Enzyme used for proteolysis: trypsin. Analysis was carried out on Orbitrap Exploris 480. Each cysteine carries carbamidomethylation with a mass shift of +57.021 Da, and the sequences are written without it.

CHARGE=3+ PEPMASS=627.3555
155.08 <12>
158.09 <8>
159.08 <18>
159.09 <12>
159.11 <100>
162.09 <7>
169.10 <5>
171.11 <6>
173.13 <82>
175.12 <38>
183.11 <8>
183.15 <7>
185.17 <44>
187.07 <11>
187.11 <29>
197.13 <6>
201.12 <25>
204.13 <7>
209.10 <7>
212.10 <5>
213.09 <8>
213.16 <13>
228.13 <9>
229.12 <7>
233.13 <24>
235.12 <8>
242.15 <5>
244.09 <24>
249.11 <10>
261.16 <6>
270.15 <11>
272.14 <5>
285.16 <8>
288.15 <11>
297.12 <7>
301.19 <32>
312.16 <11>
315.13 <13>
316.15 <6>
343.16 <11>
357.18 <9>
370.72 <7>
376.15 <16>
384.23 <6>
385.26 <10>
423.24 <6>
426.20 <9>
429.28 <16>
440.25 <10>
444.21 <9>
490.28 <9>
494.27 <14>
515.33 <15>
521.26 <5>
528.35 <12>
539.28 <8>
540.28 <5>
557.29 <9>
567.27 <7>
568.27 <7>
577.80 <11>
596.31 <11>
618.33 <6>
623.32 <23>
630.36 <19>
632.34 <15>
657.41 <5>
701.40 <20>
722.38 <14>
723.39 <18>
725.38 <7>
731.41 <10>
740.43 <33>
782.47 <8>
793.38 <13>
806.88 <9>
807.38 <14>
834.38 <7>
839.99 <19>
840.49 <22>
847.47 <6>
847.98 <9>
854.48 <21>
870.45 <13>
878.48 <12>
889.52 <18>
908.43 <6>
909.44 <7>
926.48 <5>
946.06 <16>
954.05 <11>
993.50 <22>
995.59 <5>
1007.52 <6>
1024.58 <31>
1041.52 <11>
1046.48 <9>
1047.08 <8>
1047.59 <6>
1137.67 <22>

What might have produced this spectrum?
SVTVDQILGINPDVKPGK, 99%

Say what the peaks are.
159.11 [a2], 169.10 [b2-18], 187.11 [b2], 204.13 [y2], 270.15 [b3-18], 285.16 [internal GIN], 288.15 [b3], 301.19 [y3], 312.16 [internal PDV], 316.15 [internal TVD], 343.16 [internal VDQ], 357.18 [internal DQI], 370.72 [y7^2], 426.20 [internal NPDV], 429.28 [y4], 440.25 [internal PDVK], 444.21 [internal TVDQ], 528.35 [y5], 725.38 [b7-18], 740.43 [y7], 854.48 [y8], 1024.58 [y10], 1137.67 [y11]

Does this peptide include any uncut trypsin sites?
The peptide contains none.

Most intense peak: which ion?
m/z 159.11 is due to a2, that is, the first 2 residues (SV), charge 1+, minus CO.

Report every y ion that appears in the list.
y2, y3, y4, y5, y7, y8, y10 and y11.

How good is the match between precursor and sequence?
m/z calculated: 627.3544. Resulting error: +1.7 ppm.